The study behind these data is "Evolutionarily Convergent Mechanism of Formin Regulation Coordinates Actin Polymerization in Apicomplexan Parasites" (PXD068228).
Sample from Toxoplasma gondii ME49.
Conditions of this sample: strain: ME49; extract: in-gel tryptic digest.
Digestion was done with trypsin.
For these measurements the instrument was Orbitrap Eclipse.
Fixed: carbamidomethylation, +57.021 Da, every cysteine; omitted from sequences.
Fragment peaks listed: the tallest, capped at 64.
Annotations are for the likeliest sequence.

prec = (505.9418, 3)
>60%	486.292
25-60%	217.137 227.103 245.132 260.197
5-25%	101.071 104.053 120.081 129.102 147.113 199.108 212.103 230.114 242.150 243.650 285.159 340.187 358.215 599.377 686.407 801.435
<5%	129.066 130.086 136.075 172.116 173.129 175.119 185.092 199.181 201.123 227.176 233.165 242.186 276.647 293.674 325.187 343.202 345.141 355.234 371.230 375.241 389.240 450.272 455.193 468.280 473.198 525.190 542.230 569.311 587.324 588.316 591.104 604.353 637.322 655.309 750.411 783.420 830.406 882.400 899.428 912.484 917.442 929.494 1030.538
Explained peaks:
m/z 147.113: y1 +K
m/z 260.197: y2 +I
m/z 389.240: y3 +E
m/z 486.292: y4 +P
m/z 243.650: y4^2
m/z 599.377: y5 +I
m/z 686.407: y6 +S
m/z 801.435: y7 +D
m/z 929.494: y8 +Q
m/z 245.132: b2 +ML
m/z 358.215: b3 +I
m/z 587.324: b5 +QT
m/z 830.406: b7 +QD
m/z 917.442: b8 +S
m/z 129.102: y1-H2O
m/z 130.086: y1-NH3
m/z 242.186: y2-H2O
m/z 371.230: y3-H2O
m/z 468.280: y4-H2O
m/z 783.420: y7-H2O
m/z 569.311: b5-H2O
m/z 899.428: b8-H2O
m/z 217.137: a2
m/z 173.129: int(SI-CO)
m/z 199.108: int(PE-CO)
m/z 199.181: int(LI-CO)
m/z 201.123: int(SI)
m/z 212.103: int(QT-H2O)
m/z 227.103: int(PE)
m/z 227.176: int(LI)
m/z 230.114: int(QT)
m/z 242.150: int(IQ)
m/z 340.187: int(IPE)
m/z 345.141: int(TQD)
m/z 355.234: int(LIQ)
m/z 473.198: int(QTQD)
m/z 101.071: immonium Q
m/z 104.053: immonium M
Possible peptides:
  MLIQTQDSIPEIK - confident, 99%
Elemental formula: C66H114N16O22S
Mass error: +1.4 ppm
Explained intensity: 84%
Source protein: ADP/ATP translocase (TGME49_249900, A0A125YLS6)
Position in protein: 50-62
Neutral mass: 1514.804 Da
Order not fixed by the main ion series: M1-L2, Q4-T5